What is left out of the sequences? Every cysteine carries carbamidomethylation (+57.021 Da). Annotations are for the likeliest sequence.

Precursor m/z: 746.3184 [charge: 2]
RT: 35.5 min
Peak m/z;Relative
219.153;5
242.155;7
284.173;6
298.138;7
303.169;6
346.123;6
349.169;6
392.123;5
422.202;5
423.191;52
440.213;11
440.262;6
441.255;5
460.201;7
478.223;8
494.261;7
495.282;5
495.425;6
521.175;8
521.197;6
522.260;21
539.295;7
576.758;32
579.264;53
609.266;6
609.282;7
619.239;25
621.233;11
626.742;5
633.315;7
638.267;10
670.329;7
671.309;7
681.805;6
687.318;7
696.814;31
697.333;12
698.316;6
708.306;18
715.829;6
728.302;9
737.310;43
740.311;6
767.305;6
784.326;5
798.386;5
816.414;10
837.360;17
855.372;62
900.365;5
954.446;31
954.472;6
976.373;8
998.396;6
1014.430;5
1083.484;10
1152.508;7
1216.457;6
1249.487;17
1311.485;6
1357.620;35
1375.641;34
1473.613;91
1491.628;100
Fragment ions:
* 346.123 = int(TED)
* 349.169 = y3
* 392.123 = b3-NH3
* 440.213 = b4-H3PO4
* 460.201 = y4-H2O
* 478.223 = y4
* 521.175 = b4-NH3
* 576.758 = y10-H3PO4^2
* 579.264 = y5
* 619.239 = b5-H2O
* 697.333 = p-H3PO4^2
* 708.306 = y6
* 737.310 = p-H2O^2
* 767.305 = b6-NH3
* 784.326 = b6
* 837.360 = y7-H2O
* 855.372 = y7
* 954.446 = y8
* 1014.430 = b8
* 1083.484 = y9
* 1152.508 = y10-H3PO4
* 1491.628 = p
Candidates:
#1 QLS(ph)EVFETEDSK - 99%
Modifications: phosphorylation on S3 | Chemical formula: C60H95N14O28P | From protein: Cell division cycle-associated protein 3 (CDCA3, Q99618) | Protein positions: 92-103

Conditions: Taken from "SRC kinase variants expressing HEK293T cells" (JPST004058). Derived from Homo sapiens. Sample conditions: strain: HEK293T; material: cell lysate; extract: TiO2 phosphopeptide enrichment. The sample was digested using trypsin.